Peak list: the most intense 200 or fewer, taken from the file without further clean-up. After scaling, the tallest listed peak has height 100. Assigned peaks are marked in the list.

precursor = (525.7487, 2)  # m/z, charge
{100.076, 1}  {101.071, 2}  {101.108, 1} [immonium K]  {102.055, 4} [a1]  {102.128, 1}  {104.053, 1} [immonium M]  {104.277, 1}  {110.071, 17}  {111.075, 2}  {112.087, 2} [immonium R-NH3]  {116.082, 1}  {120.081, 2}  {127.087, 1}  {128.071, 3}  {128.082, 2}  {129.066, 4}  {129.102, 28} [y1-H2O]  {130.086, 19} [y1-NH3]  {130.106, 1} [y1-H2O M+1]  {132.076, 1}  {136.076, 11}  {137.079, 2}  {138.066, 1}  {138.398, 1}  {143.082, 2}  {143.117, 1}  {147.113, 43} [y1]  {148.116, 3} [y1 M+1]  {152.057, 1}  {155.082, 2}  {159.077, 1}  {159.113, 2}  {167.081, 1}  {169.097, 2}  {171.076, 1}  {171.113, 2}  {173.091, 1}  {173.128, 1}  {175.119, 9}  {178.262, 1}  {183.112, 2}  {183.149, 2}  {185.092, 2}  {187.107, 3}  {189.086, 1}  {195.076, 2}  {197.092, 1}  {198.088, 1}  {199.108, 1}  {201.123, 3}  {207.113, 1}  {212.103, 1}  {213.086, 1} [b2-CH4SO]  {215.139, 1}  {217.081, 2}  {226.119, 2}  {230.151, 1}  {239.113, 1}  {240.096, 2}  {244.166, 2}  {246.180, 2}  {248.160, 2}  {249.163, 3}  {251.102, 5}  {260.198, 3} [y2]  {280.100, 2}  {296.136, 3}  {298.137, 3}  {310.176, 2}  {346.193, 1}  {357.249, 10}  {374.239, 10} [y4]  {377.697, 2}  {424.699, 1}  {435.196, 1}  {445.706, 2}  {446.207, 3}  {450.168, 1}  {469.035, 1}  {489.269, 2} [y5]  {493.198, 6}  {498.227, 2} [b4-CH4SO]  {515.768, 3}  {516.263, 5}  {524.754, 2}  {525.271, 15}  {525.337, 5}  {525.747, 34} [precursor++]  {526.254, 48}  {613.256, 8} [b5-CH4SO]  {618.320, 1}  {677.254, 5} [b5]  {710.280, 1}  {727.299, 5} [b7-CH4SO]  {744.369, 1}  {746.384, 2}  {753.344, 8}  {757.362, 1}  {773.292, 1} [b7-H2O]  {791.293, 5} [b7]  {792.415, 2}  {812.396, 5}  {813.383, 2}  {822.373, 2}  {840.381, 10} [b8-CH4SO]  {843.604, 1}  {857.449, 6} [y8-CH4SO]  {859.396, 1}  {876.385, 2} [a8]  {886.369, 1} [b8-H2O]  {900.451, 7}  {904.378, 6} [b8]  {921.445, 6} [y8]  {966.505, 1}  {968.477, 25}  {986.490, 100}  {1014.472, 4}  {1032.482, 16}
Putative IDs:
#1 EM[Oxidation]REDGGLK - confident, 99%
PTMs: oxidation on M2; Monoisotopic mass: 1049.4812 Da; Precursor mass error: +1.6 ppm; Intensity explained: 33%; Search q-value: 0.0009; From protein: Glutamine synthetase (glula, Q7T2P7); Position in protein: 260-268; Observed mass: 1049.483 Da; Residues the ladder does not order: M2-E4

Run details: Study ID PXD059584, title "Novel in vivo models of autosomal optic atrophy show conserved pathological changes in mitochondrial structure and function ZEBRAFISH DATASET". The origin of the sample is Danio rerio. Experimental condition: material: larval heads. The digesting enzyme was trypsin. Acquisition instrument: Q Exactive. Processing: isotope clusters collapsed and converted to charge 1; other peaks left as measured.